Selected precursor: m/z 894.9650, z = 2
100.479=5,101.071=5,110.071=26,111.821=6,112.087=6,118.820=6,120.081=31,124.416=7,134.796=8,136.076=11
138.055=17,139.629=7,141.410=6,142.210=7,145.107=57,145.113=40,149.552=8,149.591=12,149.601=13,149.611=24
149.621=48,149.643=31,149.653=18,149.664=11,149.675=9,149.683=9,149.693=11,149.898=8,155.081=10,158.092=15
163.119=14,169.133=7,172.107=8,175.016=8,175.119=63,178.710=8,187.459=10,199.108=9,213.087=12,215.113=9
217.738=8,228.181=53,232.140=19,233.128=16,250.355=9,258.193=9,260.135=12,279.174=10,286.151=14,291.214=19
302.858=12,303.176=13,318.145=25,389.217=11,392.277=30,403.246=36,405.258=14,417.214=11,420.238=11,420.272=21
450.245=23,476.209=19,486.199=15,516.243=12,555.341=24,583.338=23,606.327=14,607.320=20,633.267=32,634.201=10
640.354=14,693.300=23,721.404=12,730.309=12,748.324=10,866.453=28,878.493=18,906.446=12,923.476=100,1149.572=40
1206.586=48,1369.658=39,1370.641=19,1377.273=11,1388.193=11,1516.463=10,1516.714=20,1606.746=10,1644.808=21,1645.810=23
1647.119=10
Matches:
- (itraq4)-KFYGPEGPYGVFAGR	85%
- K(itraq4)FYGPEGPYGVFAGR	10%
The fragments leave the site open.
Precursor mass error: +2.1 ppm; Share of listed intensity explained: 42%; Organism: Mus musculus; Precursor neutral mass: 1787.915 Da
Labelled peaks, taking the likeliest candidate: 112.087 [imm R-NH3], 120.081 [imm F], 136.076 [imm Y], 158.092 [y1-NH3], 175.119 [y1], 215.113 [y2-NH3], 232.140 [y2], 286.151 [y3-NH3], 303.176 [y3], 318.145 [int YGP], 392.277 [a2], 403.246 [b2-NH3], 417.214 [int PYGV], 420.272 [b2], 450.245 [y4], 555.341 [a3], 583.338 [b3], 606.327 [y6], 640.354 [b4], 866.453 [b6], 906.446 [b7-NH3], 923.476 [b7], 1149.572 [y11], 1206.586 [y12], 1369.658 [y13], 1516.714 [y14]

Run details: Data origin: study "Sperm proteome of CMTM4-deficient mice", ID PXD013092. The sample material stems from Mus musculus. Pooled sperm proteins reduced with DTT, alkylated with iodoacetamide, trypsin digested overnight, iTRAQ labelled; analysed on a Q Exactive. Sample details: material: sperm; itraq mix: Cmtm4 knockout and wild type. Enzyme: trypsin. MS/MS acquired on Q Exactive.